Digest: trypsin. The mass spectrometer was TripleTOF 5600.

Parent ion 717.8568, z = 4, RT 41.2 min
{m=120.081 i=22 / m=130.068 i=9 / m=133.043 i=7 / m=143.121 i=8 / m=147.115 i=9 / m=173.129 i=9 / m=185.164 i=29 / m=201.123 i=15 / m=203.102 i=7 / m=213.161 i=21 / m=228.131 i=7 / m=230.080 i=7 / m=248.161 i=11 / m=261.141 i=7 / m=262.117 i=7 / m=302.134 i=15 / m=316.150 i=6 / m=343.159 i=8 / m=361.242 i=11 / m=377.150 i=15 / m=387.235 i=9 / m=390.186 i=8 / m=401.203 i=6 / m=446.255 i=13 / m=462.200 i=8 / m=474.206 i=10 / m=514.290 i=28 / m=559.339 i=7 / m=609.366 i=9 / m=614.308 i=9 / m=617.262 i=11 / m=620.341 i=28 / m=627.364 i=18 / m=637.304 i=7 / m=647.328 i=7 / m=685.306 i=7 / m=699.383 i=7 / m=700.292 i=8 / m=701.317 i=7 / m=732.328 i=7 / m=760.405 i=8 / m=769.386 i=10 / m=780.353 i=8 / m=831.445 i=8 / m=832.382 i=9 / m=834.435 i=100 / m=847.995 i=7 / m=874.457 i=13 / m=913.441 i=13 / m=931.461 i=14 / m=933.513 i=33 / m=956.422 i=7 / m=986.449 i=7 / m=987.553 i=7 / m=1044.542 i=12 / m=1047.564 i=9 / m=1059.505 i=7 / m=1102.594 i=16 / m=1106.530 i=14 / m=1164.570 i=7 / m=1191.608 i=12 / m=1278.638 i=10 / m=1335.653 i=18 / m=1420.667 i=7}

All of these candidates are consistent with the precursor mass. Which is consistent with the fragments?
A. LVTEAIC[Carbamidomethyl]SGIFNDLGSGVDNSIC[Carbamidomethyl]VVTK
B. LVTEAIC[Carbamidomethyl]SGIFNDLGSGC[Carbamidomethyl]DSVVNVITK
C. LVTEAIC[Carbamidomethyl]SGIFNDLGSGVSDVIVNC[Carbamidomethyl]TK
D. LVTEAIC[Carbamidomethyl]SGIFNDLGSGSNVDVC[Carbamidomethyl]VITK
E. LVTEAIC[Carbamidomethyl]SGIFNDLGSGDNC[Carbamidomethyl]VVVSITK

D: LVTEAIC[Carbamidomethyl]SGIFNDLGSGSNVDVC[Carbamidomethyl]VITK. The matched b and y ions number 11 for A, 12 for B, 11 for C, 16 for D and 12 for E.

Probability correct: 0.99
Fragment annotation: 834.435 is y7, 933.513 is y8, 185.164 is a2, 514.290 is b5, 620.341 is y5, 120.081 is imm(F), 213.161 is b2, 1335.653 is y13, 627.364 is b6, 201.123 is internal-VT, 302.134 is internal-TEA, 931.461 is b9, 913.441 is b9-H2O, 1191.608 is b11, 1044.542 is b10, 248.161 is y2, 361.242 is y3, 769.386 is b7-H2O, 1278.638 is y12, 1047.564 is y9, 147.115 is y1, 173.129 is internal-VT-CO, 609.366 is b6-H2O, 343.159 is internal-NDL, 1420.667 is b13, 133.043 is imm(C(cam)), 262.117 is internal-FN, 401.203 is internal-VTEA